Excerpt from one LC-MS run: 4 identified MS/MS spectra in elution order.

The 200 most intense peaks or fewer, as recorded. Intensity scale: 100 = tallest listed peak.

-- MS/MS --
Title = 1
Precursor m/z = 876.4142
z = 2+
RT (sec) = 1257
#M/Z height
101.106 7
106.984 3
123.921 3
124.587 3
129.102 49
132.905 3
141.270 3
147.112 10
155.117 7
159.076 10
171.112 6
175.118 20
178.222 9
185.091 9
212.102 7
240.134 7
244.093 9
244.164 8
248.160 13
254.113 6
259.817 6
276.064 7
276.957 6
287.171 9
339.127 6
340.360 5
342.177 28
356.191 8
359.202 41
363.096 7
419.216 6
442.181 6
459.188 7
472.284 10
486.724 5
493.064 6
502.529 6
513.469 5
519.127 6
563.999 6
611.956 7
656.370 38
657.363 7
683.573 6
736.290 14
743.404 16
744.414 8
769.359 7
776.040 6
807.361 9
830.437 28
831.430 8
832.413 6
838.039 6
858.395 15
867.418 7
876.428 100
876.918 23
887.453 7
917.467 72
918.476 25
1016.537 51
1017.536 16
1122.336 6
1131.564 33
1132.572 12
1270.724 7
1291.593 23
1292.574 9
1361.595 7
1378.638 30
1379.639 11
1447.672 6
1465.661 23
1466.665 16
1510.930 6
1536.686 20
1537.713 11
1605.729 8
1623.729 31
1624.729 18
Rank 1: KSASSC(cam)DVSSSPSLPSR
ID confidence: 0.99
Measured neutral mass: 1750.814 Da
Peak annotations: [(175.118, "y1"), (359.202, "y3"), (472.284, "y4"), (656.370, "y6"), (743.404, "y7"), (830.437, "y8"), (917.467, "y9"), (1016.537, "y10"), (1131.564, "y11"), (1291.593, "y12"), (1378.638, "y13"), (1465.661, "y14"), (1536.686, "y15"), (1623.729, "y16"), (287.171, "b3"), (736.290, "b7"), (342.177, "y3-17"), (1361.595, "y13-17"), (1605.729, "y16-18"), (356.191, "b4-18"), (101.106, "a1"), (867.418, "precursor-18(2+)"), (159.076, "int SA"), (185.091, "int SP"), (276.064, "int C(cam)D"), (363.096, "int SC(cam)D"), (744.414, "y7 13C"), (918.476, "y9 13C"), (1017.536, "y10 13C"), (1132.572, "y11 13C"), (1379.639, "y13 13C"), (1466.665, "y14 13C"), (1624.729, "y16 13C")]

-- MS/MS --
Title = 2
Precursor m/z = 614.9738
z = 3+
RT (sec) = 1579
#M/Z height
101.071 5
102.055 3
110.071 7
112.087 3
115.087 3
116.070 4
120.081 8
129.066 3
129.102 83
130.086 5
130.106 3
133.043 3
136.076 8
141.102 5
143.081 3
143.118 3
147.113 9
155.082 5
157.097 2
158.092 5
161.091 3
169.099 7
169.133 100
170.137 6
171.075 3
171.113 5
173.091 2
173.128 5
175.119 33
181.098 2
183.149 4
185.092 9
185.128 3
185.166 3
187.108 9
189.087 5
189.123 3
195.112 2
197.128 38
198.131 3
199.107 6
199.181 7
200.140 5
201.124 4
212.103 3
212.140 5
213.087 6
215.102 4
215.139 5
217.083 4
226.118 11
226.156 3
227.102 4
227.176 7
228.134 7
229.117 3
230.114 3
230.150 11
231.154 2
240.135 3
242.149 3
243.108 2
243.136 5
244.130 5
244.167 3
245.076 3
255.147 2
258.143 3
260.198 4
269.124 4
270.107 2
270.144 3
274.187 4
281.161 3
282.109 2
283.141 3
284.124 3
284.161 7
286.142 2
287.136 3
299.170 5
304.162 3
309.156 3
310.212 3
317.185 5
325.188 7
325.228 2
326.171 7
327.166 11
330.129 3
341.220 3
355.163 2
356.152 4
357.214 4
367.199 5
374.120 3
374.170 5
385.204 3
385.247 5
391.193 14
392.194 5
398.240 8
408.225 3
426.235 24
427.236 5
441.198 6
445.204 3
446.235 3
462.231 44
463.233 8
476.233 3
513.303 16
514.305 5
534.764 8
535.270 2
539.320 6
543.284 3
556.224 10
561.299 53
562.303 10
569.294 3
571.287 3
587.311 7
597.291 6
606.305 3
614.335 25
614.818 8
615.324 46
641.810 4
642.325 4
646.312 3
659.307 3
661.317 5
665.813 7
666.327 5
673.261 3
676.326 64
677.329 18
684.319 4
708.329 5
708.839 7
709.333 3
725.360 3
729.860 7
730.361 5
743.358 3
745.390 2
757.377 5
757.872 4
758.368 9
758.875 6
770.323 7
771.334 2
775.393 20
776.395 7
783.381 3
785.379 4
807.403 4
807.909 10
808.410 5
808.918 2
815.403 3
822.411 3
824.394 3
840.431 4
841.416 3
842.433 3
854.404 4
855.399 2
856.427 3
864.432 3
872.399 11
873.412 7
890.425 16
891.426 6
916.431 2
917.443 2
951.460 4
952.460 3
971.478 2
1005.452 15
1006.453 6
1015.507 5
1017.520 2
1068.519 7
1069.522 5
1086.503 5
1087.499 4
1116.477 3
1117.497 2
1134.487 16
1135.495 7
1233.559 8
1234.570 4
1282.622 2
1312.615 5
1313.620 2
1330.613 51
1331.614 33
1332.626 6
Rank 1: PVSTKPVEDDVDVASER
ID confidence: 0.99
Measured neutral mass: 1841.900 Da
Peak annotations: [(175.119, "y1"), (304.162, "y2"), (391.193, "y3"), (462.231, "y4"), (561.299, "y5"), (676.326, "y6"), (775.393, "y7"), (890.425, "y8"), (1005.452, "y9"), (1134.487, "y10"), (1233.559, "y11"), (1330.613, "y12"), (665.813, "y12(2+)"), (729.860, "y13(2+)"), (197.128, "b2"), (284.161, "b3"), (385.204, "b4"), (513.303, "b5"), (1068.519, "b10"), (534.764, "b10(2+)"), (1282.622, "b12"), (641.810, "b12(2+)"), (158.092, "y1-17"), (287.136, "y2-17"), (374.170, "y3-17"), (445.204, "y4-17"), (543.284, "y5-18"), (757.377, "y7-18"), (758.368, "y7-17"), (1116.477, "y10-18"), (864.432, "y16-18(2+)"), (367.199, "b4-18"), (169.133, "a2"), (357.214, "a4"), (143.118, "int VA-28"), (161.091, "int ST-28"), (169.099, "int VS-18"), (171.075, "int ST-18"), (171.113, "int VA"), (187.108, "int VS"), (189.087, "int ST"), (201.124, "int VE-28"), (212.140, "int TK-18"), (215.102, "int DV"), (217.083, "int SE"), (226.156, "int KP"), (229.117, "int VE"), (230.150, "int TK"), (240.135, "int VAS-18"), (245.076, "int ED"), (258.143, "int VAS"), (286.142, "int DVA"), (326.171, "int PVE"), (330.129, "int DDV"), (441.198, "int PVED"), (556.224, "int PVEDD"), (102.055, "imm E"), (112.087, "imm R-17"), (170.137, "a2 13C"), (198.131, "b2 13C"), (231.154, "int TK 13C"), (392.194, "y3 13C"), (463.233, "y4 13C"), (514.305, "b5 13C"), (535.270, "b10(2+) 13C"), (562.303, "y5 13C"), (677.329, "y6 13C"), (730.361, "y13(2+) 13C"), (776.395, "y7 13C"), (891.426, "y8 13C"), (1006.453, "y9 13C"), (1069.522, "b10 13C"), (1135.495, "y10 13C"), (1234.570, "y11 13C"), (1331.614, "y12 13C"), (1332.626, "y12 13C2")]

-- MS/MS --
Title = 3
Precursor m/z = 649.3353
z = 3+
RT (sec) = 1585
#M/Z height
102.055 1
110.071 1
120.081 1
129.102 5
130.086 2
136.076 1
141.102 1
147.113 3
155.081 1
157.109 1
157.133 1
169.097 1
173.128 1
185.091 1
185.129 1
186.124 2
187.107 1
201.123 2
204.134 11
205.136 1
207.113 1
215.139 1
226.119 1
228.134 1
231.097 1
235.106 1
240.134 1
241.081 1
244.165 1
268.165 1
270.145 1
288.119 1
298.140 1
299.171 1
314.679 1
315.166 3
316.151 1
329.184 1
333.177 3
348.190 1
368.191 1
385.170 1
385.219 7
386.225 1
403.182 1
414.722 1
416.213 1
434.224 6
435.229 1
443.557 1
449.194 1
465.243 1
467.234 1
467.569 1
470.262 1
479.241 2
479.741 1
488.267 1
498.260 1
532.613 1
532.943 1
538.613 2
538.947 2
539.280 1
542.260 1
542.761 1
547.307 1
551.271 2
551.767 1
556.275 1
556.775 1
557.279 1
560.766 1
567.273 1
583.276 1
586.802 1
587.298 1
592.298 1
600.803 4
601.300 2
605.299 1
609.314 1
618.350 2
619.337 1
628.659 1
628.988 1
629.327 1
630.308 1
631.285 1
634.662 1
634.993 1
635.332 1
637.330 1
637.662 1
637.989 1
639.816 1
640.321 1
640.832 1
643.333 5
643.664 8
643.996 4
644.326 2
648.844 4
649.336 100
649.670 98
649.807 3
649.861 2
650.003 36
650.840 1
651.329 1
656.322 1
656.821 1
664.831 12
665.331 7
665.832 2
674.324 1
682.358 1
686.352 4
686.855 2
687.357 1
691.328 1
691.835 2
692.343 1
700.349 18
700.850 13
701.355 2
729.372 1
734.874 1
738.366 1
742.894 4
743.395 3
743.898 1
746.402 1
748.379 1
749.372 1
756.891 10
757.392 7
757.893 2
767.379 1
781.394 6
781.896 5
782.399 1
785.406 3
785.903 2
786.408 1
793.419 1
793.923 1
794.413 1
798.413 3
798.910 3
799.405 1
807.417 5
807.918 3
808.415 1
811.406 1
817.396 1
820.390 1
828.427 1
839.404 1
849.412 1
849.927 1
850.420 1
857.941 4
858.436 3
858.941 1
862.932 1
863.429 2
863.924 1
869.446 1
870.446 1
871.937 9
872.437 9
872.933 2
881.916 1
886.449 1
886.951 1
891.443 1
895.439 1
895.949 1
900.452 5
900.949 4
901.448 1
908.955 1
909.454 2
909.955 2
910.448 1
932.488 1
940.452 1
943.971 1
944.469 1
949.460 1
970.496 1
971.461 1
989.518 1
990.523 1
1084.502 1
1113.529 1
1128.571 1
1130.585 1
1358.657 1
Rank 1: RLDSRAEEGSVQAITEGK
ID confidence: 0.99
Measured neutral mass: 1944.984 Da
Peak annotations: [(147.113, "y1"), (204.134, "y2"), (333.177, "y3"), (434.224, "y4"), (547.307, "y5"), (618.350, "y6"), (746.402, "y7"), (989.518, "y10"), (781.394, "y15(2+)"), (385.219, "b3"), (314.679, "b5(2+)"), (828.427, "b7"), (414.722, "b7(2+)"), (479.241, "b8(2+)"), (551.271, "b10(2+)"), (600.803, "b11(2+)"), (664.831, "b12(2+)"), (700.349, "b13(2+)"), (756.891, "b14(2+)"), (807.417, "b15(2+)"), (871.937, "b16(2+)"), (900.452, "b17(2+)"), (129.102, "y1-18"), (130.086, "y1-17"), (186.124, "y2-18"), (187.107, "y2-17"), (315.166, "y3-18"), (316.151, "y3-17"), (416.213, "y4-18"), (729.372, "y7-17"), (886.449, "y17-18(2+)"), (368.191, "b3-17"), (682.358, "b6-17"), (811.406, "b7-17"), (940.452, "b8-17"), (1084.502, "b10-17"), (542.260, "b10-18(2+)"), (656.322, "b12-17(2+)"), (691.835, "b13-17(2+)"), (748.379, "b14-17(2+)"), (798.413, "b15-18(2+)"), (862.932, "b16-18(2+)"), (863.429, "b16-17(2+)"), (891.443, "b17-18(2+)"), (643.333, "precursor-18(3+)"), (643.664, "precursor-17(3+)"), (649.336, "precursor(3+)"), (157.133, "int AI-28"), (185.129, "int AI"), (215.139, "int IT"), (228.134, "int VQ"), (231.097, "int TE"), (288.119, "int TEG"), (299.171, "int VQA"), (102.055, "imm E"), (205.136, "y2 13C"), (386.225, "b3 13C"), (435.229, "y4 13C"), (479.741, "b8(2+) 13C"), (542.761, "b10-18(2+) 13C"), (601.300, "b11(2+) 13C"), (643.996, "precursor-17(3+) 13C"), (644.326, "precursor-17(3+) 13C2"), (649.670, "precursor(3+) 13C"), (650.003, "precursor(3+) 13C2"), (656.821, "b12-17(2+) 13C"), (665.331, "b12(2+) 13C"), (665.832, "b12(2+) 13C2"), (692.343, "b13-17(2+) 13C"), (700.850, "b13(2+) 13C"), (701.355, "b13(2+) 13C2"), (757.392, "b14(2+) 13C"), (757.893, "b14(2+) 13C2"), (781.896, "y15(2+) 13C"), (782.399, "y15(2+) 13C2"), (798.910, "b15-18(2+) 13C"), (799.405, "b15-18(2+) 13C2"), (807.918, "b15(2+) 13C"), (808.415, "b15(2+) 13C2"), (863.924, "b16-17(2+) 13C"), (872.437, "b16(2+) 13C"), (872.933, "b16(2+) 13C2"), (886.951, "y17-18(2+) 13C"), (900.949, "b17(2+) 13C"), (901.448, "b17(2+) 13C2"), (990.523, "y10 13C")]

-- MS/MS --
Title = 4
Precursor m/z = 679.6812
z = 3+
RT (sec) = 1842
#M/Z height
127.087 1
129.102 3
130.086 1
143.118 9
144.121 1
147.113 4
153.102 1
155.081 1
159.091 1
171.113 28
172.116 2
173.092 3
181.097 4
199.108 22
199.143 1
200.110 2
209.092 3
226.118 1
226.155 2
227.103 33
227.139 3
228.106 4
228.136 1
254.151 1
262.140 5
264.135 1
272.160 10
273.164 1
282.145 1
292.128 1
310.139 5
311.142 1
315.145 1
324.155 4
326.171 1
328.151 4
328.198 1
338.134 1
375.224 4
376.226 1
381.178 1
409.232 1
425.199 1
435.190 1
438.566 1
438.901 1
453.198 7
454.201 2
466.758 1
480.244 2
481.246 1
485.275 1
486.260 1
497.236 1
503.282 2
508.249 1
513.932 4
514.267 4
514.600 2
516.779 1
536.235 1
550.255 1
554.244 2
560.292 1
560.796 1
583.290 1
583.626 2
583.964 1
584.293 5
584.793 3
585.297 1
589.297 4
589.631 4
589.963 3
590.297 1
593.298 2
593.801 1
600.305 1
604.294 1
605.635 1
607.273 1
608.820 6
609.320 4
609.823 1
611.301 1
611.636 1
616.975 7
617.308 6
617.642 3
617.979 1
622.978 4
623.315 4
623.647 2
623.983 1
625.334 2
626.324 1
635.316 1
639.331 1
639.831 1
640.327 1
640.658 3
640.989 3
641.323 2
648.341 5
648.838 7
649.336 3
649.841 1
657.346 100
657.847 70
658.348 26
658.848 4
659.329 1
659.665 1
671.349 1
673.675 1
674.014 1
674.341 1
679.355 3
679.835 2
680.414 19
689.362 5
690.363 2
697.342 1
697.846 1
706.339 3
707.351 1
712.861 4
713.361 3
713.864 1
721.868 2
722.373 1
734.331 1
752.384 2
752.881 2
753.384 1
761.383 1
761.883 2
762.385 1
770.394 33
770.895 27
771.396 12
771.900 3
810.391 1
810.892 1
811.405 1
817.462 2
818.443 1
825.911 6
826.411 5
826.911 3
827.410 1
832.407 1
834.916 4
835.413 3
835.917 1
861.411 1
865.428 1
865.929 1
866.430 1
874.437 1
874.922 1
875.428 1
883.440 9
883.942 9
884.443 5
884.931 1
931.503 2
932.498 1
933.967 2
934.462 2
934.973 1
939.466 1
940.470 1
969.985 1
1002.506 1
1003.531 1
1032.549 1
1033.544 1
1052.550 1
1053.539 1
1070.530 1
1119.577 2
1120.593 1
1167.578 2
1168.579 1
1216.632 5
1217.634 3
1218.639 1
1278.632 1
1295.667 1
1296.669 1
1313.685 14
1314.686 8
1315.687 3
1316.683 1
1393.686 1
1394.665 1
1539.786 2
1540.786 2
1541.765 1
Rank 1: VATPEPEPPSTNKWQLDK
ID confidence: 0.99
Measured neutral mass: 2036.022 Da
Peak annotations: [(147.113, "y1"), (262.140, "y2"), (375.224, "y3"), (503.282, "y4"), (689.362, "y5"), (817.462, "y6"), (409.232, "y6(2+)"), (931.503, "y7"), (1032.549, "y8"), (516.779, "y8(2+)"), (1119.577, "y9"), (560.292, "y9(2+)"), (1216.632, "y10"), (608.820, "y10(2+)"), (1313.685, "y11"), (657.346, "y11(2+)"), (721.868, "y12(2+)"), (1539.786, "y13"), (770.394, "y13(2+)"), (834.916, "y14(2+)"), (883.440, "y15(2+)"), (589.297, "y15(3+)"), (933.967, "y16(2+)"), (622.978, "y16(3+)"), (171.113, "b2"), (272.160, "b3"), (129.102, "y1-18"), (130.086, "y1-17"), (485.275, "y4-18"), (486.260, "y4-17"), (671.349, "y5-18"), (600.305, "y10-17(2+)"), (1295.667, "y11-18"), (648.341, "y11-18(2+)"), (648.838, "y11-17(2+)"), (712.861, "y12-18(2+)"), (761.383, "y13-18(2+)"), (761.883, "y13-17(2+)"), (825.911, "y14-18(2+)"), (874.437, "y15-18(2+)"), (874.922, "y15-17(2+)"), (153.102, "b2-18"), (254.151, "b3-18"), (480.244, "b5-18"), (706.339, "b7-18"), (143.118, "a2"), (673.675, "precursor-18(3+)"), (155.081, "int AT-18"), (173.092, "int AT"), (181.097, "int TP-18"), (199.108, "int TP"), (209.092, "int PE-18"), (227.103, "int PE"), (264.135, "int PPS-18"), (282.145, "int PPS"), (310.139, "int TPE-18"), (315.145, "int WQ"), (324.155, "int PEP"), (328.151, "int TPE"), (453.198, "int PEPE"), (497.236, "int PPSTN"), (550.255, "int PEPEP"), (625.334, "int PPSTNK"), (159.091, "imm W"), (144.121, "a2 13C"), (172.116, "b2 13C"), (200.110, "int TP 13C"), (228.106, "int PE 13C"), (273.164, "b3 13C"), (311.142, "int TPE-18 13C"), (376.226, "y3 13C"), (454.201, "int PEPE 13C"), (481.246, "b5-18 13C"), (560.796, "y9(2+) 13C"), (589.631, "y15(3+) 13C"), (589.963, "y15(3+) 13C2"), (590.297, "y15(3+) 13C3"), (609.320, "y10(2+) 13C"), (609.823, "y10(2+) 13C2"), (623.315, "y16(3+) 13C"), (623.647, "y16(3+) 13C2"), (623.983, "y16(3+) 13C3"), (649.336, "y11-17(2+) 13C"), (649.841, "y11-17(2+) 13C2"), (657.847, "y11(2+) 13C"), (658.348, "y11(2+) 13C2"), (658.848, "y11(2+) 13C3"), (674.014, "precursor-18(3+) 13C"), (690.363, "y5 13C"), (713.361, "y12-18(2+) 13C"), (713.864, "y12-18(2+) 13C2"), (722.373, "y12(2+) 13C"), (762.385, "y13-17(2+) 13C"), (770.895, "y13(2+) 13C"), (771.396, "y13(2+) 13C2"), (771.900, "y13(2+) 13C3"), (826.411, "y14-18(2+) 13C"), (826.911, "y14-18(2+) 13C2"), (827.410, "y14-18(2+) 13C3"), (835.413, "y14(2+) 13C"), (835.917, "y14(2+) 13C2"), (875.428, "y15-17(2+) 13C"), (883.942, "y15(2+) 13C"), (884.443, "y15(2+) 13C2"), (934.462, "y16(2+) 13C"), (1033.544, "y8 13C"), (1217.634, "y10 13C"), (1218.639, "y10 13C2"), (1296.669, "y11-18 13C"), (1314.686, "y11 13C"), (1315.687, "y11 13C2"), (1316.683, "y11 13C3"), (1540.786, "y13 13C")]

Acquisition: Experimental condition: run type: standard. These are HCD spectra. The peptides are synthetic standards.